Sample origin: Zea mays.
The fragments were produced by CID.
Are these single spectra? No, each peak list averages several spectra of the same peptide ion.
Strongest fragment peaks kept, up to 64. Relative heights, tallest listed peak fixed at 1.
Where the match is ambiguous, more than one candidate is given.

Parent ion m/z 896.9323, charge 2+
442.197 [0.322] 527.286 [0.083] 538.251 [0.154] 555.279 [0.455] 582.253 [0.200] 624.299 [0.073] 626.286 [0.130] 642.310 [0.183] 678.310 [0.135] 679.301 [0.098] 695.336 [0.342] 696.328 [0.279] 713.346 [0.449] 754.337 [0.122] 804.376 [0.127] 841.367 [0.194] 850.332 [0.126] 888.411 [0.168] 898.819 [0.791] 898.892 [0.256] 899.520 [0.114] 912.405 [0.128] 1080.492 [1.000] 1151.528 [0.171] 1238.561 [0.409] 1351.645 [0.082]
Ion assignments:
442.20,b4
527.29,a5
538.25,b5-17
555.28,b5
624.30,b6-18
626.29,y5
642.31,b6
679.30,y6-18
695.34,b7-18
696.33,b7-17
713.35,b7
754.34,y7
804.38,y16(2+)
841.37,y8
888.41,precursor-17(2+)
912.41,y9
1080.49,y11
1151.53,y12
1238.56,y13
1351.65,y14
Shortlist: {"ANQQISAPAASGASNYSR": 0.99}
Mods: none; Formula: C73H117N25O28